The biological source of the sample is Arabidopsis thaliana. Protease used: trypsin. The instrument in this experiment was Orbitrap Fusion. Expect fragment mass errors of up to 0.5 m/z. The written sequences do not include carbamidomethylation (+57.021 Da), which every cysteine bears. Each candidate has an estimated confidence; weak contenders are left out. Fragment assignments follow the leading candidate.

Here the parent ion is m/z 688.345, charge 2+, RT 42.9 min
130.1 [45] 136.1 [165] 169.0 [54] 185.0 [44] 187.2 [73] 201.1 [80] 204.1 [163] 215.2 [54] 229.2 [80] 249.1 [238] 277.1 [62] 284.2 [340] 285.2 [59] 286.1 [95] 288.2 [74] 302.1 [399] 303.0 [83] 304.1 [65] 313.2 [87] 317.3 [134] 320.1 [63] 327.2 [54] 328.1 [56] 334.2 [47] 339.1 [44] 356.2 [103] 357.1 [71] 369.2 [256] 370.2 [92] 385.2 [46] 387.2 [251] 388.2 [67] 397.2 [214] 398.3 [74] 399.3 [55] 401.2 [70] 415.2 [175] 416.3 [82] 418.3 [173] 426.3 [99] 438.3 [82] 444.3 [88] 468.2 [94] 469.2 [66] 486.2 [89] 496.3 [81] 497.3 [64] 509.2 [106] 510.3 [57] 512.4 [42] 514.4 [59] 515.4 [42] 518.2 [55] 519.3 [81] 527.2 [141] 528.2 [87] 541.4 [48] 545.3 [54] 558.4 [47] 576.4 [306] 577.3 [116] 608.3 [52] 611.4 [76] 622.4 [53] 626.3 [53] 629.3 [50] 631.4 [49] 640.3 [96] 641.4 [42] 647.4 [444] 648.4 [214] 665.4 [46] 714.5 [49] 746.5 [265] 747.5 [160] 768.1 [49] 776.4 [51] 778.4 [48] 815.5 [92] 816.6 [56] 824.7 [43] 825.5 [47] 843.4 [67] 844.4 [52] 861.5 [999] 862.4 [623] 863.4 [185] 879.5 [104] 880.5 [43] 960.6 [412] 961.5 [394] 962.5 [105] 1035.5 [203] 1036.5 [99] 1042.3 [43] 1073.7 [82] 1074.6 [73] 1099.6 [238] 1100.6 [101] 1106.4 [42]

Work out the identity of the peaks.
{"519.3": "y4", "861.5": "y7", "387.2": "b3", "629.3": "b5", "130.1": "y1-NH3", "286.1": "y2-NH3", "631.4": "y5-NH3", "843.4": "y7-H2O", "1099.6": "y9-H2O", "369.2": "b3-H2O", "611.4": "b5-H2O", "388.2": "b3 isotope", "862.4": "y7 isotope", "1100.6": "y9-H2O isotope"}

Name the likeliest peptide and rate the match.
1. EEQKNVESERK: almost certain

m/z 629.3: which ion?
m/z 629.3 = b5; the first 5 residues (EEQKN), charge 1+.

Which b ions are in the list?
b3 and b5.

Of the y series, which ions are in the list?
y4 and y7.

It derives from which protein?
Uncharacterized protein At4g19900 (At4g19900, P0C8Q4), residues 318 to 328; the same sequence is also encoded elsewhere (other genes: 3).